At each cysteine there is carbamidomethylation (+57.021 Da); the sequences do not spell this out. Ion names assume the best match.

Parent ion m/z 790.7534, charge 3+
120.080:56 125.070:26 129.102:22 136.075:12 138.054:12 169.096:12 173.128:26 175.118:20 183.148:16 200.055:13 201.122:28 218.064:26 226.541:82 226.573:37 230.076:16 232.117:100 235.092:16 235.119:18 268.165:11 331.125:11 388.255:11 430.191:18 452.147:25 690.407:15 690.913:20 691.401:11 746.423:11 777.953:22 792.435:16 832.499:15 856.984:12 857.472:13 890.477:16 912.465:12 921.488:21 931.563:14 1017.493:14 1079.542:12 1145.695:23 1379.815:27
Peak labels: 175.118 = y1 +R; 832.499 = y7; 931.563 = y8 +V; 1145.695 = y10 +TL; 1379.815 = y12 +PH; 690.407 = y12^2; 856.984 = y15^2 +GFE; 921.488 = y16^2 +E; 201.122 = b2 +VT; 430.191 = b4 +ND; 746.423 = y13-NH3^2; 173.128 = a2; 331.125 = int TND; 120.080 = imm(F); 690.913 = y12^2 iso1
Candidate: VTNDVEGFEPHTLVLNVLFAR
Certainty: 90%
Molecular formula: C108H168N28O32 | Calculated mass: 2369.2379 Da | Error: +0.2 ppm | Bonds covered: 9 of 20 | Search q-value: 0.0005 | Species: Fervidobacterium pennivorans | Measured neutral mass: 2369.238 Da | Order not fixed by the main ion series: V1-T2, N3-D4, G7-E9, P10-H11, T12-L13, L15-A20

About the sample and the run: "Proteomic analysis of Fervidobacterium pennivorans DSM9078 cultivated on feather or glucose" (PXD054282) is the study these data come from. Sample from Fervidobacterium pennivorans DSM 9078. Peptides were produced with trypsin as the protease. MS/MS acquired on Orbitrap Exploris 480.